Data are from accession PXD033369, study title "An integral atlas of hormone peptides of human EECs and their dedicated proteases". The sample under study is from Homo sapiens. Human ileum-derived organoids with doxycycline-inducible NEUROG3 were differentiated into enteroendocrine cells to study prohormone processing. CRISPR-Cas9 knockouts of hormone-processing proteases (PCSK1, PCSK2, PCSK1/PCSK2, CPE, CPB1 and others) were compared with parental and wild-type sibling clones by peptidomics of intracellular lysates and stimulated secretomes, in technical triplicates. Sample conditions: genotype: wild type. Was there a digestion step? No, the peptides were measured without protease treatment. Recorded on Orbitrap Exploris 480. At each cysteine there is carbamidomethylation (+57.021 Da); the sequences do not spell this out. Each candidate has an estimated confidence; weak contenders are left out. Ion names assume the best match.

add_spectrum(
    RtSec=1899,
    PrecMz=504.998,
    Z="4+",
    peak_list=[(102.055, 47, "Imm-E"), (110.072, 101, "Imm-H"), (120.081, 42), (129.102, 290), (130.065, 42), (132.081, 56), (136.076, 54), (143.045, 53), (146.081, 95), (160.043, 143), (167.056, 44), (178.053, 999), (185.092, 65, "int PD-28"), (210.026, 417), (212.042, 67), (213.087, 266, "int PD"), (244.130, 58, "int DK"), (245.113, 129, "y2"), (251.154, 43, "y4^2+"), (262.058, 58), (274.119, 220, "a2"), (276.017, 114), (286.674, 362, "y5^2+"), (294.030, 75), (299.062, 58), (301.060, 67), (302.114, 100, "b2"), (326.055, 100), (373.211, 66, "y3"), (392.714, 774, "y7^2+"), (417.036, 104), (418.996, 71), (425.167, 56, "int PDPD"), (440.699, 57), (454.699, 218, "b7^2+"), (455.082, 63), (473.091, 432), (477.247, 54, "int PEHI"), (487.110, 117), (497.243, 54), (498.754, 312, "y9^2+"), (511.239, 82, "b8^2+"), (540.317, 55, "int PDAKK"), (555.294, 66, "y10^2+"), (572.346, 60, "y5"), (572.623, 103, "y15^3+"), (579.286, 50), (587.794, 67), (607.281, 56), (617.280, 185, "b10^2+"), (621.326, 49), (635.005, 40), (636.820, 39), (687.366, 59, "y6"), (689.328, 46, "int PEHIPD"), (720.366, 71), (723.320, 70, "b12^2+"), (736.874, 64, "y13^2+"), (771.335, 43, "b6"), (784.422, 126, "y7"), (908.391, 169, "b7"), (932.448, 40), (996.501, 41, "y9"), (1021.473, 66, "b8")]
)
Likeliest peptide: DWDKPEHIPDPDAKKPE (99%)
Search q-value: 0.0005
Species: Homo sapiens
Measured neutral mass: 2015.963 Da
Residues whose order the peaks leave open: D1-W2, D3-K4, P5-E6, P9-D10, P16-E17